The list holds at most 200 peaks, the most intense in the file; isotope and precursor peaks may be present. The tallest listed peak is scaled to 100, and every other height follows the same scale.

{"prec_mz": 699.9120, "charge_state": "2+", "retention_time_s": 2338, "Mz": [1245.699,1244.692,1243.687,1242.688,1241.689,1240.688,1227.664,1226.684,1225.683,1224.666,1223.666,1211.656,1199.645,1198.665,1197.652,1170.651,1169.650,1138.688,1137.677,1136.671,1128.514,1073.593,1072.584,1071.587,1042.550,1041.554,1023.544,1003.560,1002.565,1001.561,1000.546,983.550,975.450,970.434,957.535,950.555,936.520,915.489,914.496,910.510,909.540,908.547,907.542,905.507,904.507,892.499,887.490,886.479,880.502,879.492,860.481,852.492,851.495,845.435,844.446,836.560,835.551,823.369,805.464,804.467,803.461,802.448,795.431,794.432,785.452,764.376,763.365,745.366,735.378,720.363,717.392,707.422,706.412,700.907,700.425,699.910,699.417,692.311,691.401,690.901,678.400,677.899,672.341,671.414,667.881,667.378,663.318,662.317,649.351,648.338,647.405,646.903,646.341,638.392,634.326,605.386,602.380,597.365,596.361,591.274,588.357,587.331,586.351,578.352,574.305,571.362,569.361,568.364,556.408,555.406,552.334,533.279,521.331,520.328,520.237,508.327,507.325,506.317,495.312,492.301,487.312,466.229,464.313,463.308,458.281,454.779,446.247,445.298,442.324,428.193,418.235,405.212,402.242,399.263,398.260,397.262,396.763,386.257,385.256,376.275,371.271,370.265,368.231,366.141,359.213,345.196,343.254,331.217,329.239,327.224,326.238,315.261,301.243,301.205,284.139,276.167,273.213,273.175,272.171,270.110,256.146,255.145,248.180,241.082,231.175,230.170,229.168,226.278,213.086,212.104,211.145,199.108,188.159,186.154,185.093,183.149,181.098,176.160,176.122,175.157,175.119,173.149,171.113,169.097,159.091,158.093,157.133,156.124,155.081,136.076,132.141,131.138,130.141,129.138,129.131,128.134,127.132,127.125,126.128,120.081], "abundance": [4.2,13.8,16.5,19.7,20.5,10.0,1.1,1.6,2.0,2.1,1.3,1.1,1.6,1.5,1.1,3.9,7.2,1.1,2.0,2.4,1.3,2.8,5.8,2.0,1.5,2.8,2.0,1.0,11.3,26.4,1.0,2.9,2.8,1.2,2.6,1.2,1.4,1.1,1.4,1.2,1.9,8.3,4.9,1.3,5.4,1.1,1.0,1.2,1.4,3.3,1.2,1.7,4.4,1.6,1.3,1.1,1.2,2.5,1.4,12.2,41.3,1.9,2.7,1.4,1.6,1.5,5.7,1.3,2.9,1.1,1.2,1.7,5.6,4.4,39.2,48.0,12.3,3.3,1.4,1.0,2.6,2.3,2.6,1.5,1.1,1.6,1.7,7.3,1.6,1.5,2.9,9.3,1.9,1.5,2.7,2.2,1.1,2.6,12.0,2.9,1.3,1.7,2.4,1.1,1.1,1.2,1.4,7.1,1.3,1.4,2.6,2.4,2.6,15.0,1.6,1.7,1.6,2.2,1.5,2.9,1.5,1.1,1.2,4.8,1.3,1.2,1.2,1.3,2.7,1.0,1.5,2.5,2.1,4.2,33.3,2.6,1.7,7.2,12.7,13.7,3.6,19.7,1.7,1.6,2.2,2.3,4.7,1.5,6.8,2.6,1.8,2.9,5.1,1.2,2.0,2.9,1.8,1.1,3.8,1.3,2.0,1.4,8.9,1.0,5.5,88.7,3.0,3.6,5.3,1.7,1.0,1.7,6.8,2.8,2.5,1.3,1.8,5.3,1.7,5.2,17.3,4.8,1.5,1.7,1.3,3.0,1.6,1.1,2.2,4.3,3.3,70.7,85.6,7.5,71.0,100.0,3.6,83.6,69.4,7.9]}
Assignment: [+229.1629]-PAPTPWGSK[+229.1629] (99%)
Molecular formula: C60[13C]8H105N13[15N]2O16
Calculated monoisotopic mass: 1397.8073 Da
Mass error: +1.5 ppm
Intensity explained: 64%
Cleavages seen: 8 of 8
From protein: Actin-related protein 2/3 complex subunit 1B (ARPC1B, O15143)
Species: Homo sapiens
Neutral mass: 1397.809 Da
Order not shown by the fragments: none
Fragment matches:
126.13  reporter ion
127.13  reporter ion
127.13  reporter ion
128.13  reporter ion
129.13  reporter ion
129.14  reporter ion
130.14  reporter ion
131.14  reporter ion
132.14  reporter ion 13C
159.09  W immonium
230.17  intact tag
231.18  intact tag 13C
327.22  b1
345.20  y4-NH3^2
370.27  a2
371.27  a2 13C
376.28  y1
398.26  b2
399.26  b2 13C
428.19  PWGS internal
445.30  y2-H2O
463.31  y2
464.31  y2 13C
495.31  b3
520.33  y3
521.33  y3 13C
568.36  a4
578.35  b4-H2O
596.36  b4
597.37  b4 13C
690.90  parent-H2O^2
691.40  parent-NH3^2
699.91  parent^2
706.41  y4
707.42  y4 13C
785.45  y5-H2O
803.46  y5
804.47  y5 13C
805.46  y5 13C2
851.50  a6
852.49  a6 13C
879.49  b6
880.50  b6 13C
904.51  y6
905.51  y6 13C
936.52  b7
983.55  y7-H2O
1001.56  y7
1002.57  y7 13C
1023.54  b8

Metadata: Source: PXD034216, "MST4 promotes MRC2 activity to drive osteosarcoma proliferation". Sample species: Homo sapiens. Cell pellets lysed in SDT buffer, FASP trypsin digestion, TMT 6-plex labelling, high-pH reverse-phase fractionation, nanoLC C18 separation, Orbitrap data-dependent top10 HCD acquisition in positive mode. Protein digestion was performed with trypsin. MS2 spectra: HCD, acquired on Orbitrap Fusion.